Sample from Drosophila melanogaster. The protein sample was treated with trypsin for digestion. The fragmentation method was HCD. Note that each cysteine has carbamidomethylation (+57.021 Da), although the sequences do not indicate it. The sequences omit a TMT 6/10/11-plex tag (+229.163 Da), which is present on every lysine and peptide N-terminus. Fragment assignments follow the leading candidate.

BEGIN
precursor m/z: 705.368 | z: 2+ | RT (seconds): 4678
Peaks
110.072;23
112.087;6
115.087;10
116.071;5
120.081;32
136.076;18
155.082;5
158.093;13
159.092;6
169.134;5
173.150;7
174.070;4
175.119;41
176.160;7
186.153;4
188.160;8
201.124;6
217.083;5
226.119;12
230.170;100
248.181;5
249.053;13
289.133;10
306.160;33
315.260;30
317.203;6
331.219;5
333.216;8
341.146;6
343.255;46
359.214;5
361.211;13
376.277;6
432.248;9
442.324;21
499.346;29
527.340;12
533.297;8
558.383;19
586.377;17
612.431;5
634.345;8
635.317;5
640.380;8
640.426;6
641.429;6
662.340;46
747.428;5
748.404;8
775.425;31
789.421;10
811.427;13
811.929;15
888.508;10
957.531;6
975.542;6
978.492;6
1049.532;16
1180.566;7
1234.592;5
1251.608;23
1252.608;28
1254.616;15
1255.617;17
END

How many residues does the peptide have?
Peptide length = 10 residues.

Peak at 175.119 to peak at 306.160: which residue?
Measured gap 131.041 versus residue mass 131.040: a match to methionine (M).

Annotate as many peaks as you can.
175.119 → y1
306.160 → y2
635.317 → y5
748.404 → y6
978.492 → y8
1049.532 → y9
361.211 → b1
432.248 → b2
533.297 → b3
662.340 → b4
775.425 → b5
888.508 → b6
975.542 → b7
158.093 → y1-NH3
289.133 → y2-NH3
957.531 → b7-H2O
333.216 → a1
634.345 → a4
747.428 → a5
112.087 → immonium R-NH3
230.170 → intact tag

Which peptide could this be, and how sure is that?
MATEILSEMR
Est. probability: 99%